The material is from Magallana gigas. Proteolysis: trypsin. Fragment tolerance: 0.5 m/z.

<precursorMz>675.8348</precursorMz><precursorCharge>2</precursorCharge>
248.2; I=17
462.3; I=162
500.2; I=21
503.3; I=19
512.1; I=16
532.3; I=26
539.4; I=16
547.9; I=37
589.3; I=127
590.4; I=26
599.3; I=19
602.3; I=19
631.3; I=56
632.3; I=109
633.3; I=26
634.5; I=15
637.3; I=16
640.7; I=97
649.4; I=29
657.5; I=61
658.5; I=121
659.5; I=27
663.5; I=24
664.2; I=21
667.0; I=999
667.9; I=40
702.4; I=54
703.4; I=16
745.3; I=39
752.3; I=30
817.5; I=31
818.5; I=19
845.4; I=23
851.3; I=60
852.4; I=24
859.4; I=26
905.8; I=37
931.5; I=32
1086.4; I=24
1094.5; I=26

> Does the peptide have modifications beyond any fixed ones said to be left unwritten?
None.

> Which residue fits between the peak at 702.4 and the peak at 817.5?
The interval measures 115.1 and matches aspartate (D), residue mass 115.0.

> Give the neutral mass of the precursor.
That works out to 1349.655 Da: (m/z − 1.00728) × 2.

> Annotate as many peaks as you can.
{"248.2": "y2 +TK", "532.3": "y5 +GQV", "589.3": "y6 +G", "702.4": "y7 +L", "817.5": "y8 +D", "931.5": "y9 +N", "1094.5": "y10 +Y", "547.9": "y10(2+)", "631.3": "b5-H2O", "632.3": "b5-NH3", "745.3": "b6-NH3", "859.4": "b8-NH3", "1086.4": "b10-NH3", "667.0": "precursor-H2O(2+)", "590.4": "y6 13C", "633.3": "b5-NH3 13C", "703.4": "y7 13C", "818.5": "y8 13C"}

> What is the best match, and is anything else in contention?
QQYNDLGGQVTK - 99%

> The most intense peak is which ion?
The signal at m/z 667.0 corresponds to precursor-H2O(2+), namely the whole peptide after loss of water.

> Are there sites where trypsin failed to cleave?
No, none.

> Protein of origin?
Dystrophin (A0A8W8JFQ6), residues 1501 to 1512; the same sequence is also encoded elsewhere (other genes: 1).

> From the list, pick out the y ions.
y2, y5, y6, y7, y8, y9 and y10.